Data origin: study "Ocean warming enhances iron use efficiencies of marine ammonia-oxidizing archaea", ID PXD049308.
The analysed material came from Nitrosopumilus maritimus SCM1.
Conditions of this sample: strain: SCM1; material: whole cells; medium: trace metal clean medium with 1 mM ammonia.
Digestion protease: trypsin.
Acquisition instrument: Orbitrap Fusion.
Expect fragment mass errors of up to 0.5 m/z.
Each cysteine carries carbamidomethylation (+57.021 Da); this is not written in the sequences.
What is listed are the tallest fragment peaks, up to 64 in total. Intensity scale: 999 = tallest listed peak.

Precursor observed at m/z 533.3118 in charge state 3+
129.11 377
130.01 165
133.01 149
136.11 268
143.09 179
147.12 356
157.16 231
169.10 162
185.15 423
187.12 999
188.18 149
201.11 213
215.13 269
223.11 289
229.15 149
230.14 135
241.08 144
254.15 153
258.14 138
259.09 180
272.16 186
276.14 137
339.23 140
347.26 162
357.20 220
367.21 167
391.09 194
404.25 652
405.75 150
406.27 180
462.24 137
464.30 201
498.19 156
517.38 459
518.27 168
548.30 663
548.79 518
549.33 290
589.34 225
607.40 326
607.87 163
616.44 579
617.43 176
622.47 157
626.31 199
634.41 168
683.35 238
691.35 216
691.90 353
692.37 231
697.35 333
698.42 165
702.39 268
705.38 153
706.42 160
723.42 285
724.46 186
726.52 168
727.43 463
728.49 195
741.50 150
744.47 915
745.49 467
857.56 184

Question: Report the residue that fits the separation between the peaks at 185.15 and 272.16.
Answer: The observed gap, 87.01, agrees with the residue mass of serine (S), 87.03.

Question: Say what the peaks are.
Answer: 147.12 is y1, 276.14 is y2, 347.26 is y3, 404.25 is y4, 517.38 is y5, 616.44 is y6, 744.47 is y7, 857.56 is y8, 607.40 is y12^2, 185.15 is b2, 272.16 is b3, 741.50 is b8, 626.31 is b13^2, 129.11 is y1-18, 258.14 is y2-18, 727.43 is y7-17, 254.15 is b3-18, 464.30 is b5-18, 723.42 is b8-18, 157.16 is a2, 726.52 is b15^2 or y7-18, 518.27 is y5 iso1, 617.43 is y6 iso1, 728.49 is y7-17 iso1, 745.49 is y7 iso1

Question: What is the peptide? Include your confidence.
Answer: LASLPASTIQVLGAEK, near certain

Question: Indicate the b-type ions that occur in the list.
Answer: b2, b3, b8 and b13.

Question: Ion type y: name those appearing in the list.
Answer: y1, y2, y3, y4, y5, y6, y7, y8 and y12.